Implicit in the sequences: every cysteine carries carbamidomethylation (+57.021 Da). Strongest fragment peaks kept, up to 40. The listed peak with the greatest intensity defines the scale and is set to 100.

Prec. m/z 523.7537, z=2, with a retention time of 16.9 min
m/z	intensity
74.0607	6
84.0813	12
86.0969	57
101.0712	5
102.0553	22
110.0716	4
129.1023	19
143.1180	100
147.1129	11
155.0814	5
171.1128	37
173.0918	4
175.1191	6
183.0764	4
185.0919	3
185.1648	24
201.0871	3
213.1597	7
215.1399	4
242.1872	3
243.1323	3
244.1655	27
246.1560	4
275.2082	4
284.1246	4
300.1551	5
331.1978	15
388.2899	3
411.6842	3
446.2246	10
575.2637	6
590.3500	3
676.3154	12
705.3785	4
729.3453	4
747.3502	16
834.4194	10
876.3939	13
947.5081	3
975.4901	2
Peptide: GLEATEDSPK
How sure: firm, 99%
Modified residues: none; Chemical formula: C43H71N11O19; Calculated monoisotopic mass: 1045.4928 Da; Precursor mass error: +0.1 ppm; Share of listed intensity explained: 82%; Bonds covered: 8 of 9; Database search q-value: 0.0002
Identified fragments: [(74.0607, "imm(T)"), (84.0813, "imm(K-NH3)"), (86.0969, "imm(L/I)"), (102.0553, "imm(E)"), (129.1023, "y1-H2O+"), (143.1180, "a2+"), (147.1129, "y1+"), (155.0814, "int(AT-H2O)"), (171.1128, "b2+"), (173.0918, "int(AT)"), (183.0764, "int(EA-H2O)"), (185.0919, "int(SP)"), (201.0871, "int(EA)"), (215.1399, "int(LE-CO)"), (243.1323, "int(LE)"), (244.1655, "y2+"), (300.1551, "b3+"), (331.1978, "y3+"), (446.2246, "y4+"), (575.2637, "y5+"), (676.3154, "y6+"), (729.3453, "y7-H2O+"), (747.3502, "y7+"), (876.3939, "y8+")]

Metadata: The sample derives from Canis lupus familiaris. Sample details: strain: adipose-derived mesenchymal stem cells; material: secretome (conditioned culture medium); health: healthy donor; medium: serum-free DMEM low glucose, 48 h; extract: TCA/deoxycholate protein precipitation, trypsin digest. The proteins underwent trypsin digestion. Instrument of acquisition: Q Exactive Plus.